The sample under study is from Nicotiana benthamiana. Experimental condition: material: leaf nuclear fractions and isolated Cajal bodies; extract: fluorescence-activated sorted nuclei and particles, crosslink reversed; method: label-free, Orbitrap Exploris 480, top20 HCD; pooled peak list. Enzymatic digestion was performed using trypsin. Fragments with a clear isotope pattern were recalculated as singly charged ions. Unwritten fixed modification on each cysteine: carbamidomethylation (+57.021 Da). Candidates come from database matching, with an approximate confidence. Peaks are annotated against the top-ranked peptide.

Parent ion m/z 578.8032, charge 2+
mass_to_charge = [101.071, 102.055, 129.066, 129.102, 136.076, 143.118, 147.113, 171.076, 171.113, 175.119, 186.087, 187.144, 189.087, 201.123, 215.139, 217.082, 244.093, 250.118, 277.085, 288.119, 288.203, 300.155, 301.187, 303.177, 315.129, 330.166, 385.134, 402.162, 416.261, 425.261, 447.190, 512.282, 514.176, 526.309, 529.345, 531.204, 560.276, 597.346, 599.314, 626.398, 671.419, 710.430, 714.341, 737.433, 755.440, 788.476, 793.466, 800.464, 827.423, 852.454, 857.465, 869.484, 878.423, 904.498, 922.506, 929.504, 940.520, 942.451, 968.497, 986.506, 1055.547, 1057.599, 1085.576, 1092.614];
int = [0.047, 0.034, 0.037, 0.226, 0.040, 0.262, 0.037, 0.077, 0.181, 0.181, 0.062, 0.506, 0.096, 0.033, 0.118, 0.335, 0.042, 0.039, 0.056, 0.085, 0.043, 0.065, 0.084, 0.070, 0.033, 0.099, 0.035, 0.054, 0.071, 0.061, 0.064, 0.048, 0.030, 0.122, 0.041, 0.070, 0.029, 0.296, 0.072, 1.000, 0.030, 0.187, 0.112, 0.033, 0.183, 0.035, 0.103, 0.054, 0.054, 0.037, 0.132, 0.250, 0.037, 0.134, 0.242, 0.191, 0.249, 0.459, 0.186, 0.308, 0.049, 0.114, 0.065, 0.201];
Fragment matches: {"imm Q": 101.071, "imm E": 102.055, "y1": 175.119, "a2": 189.087, "b2": 217.082, "b3": 288.119, "y2": 303.177, "internal ANE": 315.129, "b4-NH3": 385.134, "b4": 402.162, "y3": 416.261, "b5-NH3": 514.176, "y4": 529.345, "b5": 531.204, "y5": 626.398, "y6-H2O": 737.433, "y6": 755.440, "y7-NH3": 852.454, "y7": 869.484, "y8-H2O": 922.506, "y8": 940.520, "y9": 1055.547}
Leading candidate: TDANEPLLQR, probability 99%
Modifications: none
Bond coverage: 9 of 9
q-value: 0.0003
Measured neutral mass: 1155.592 Da